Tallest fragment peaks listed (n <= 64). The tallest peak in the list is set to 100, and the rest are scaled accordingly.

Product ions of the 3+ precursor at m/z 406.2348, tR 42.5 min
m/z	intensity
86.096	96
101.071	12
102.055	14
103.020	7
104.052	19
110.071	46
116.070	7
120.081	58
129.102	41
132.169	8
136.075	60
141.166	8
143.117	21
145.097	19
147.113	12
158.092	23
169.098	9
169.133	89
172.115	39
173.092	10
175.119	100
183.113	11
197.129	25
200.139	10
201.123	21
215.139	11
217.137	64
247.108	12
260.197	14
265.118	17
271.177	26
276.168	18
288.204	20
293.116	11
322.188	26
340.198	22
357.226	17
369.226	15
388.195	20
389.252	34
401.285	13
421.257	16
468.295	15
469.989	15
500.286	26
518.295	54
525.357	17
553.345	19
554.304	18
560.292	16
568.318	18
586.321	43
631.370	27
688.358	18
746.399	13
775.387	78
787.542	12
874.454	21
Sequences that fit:
  KAASIDIETLR - confident
PTMs: none
Calculated mass: 1215.6823 Da
Intensity explained: 32%
Backbone bonds with an ion: 8 of 10
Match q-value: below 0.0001
From protein: HEAT repeat-containing protein 1 (TGME49_311030, A0A125YY44)
Protein positions: 44-54
Organism: Toxoplasma gondii
Residues whose order the peaks leave open: K1-A2, S4-I5
Annotated peaks: 175.119 is y1, 288.204 is y2, 389.252 is y3, 518.295 is y4, 746.399 is y6, 200.139 is b2, 271.177 is b3, 586.321 is b6, 158.092 is y1-NH3, 500.286 is y4-H2O, 183.113 is b2-NH3, 340.198 is b4-H2O, 86.096 is immonium L/I, 102.055 is immonium E

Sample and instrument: Sample species: Toxoplasma gondii ME49. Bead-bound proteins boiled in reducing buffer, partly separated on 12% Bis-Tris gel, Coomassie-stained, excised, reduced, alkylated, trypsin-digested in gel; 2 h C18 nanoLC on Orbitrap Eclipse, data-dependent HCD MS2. Sample conditions: strain: ME49; extract: in-gel tryptic digest. Proteins were cut into peptides with trypsin. Instrument used: Orbitrap Eclipse.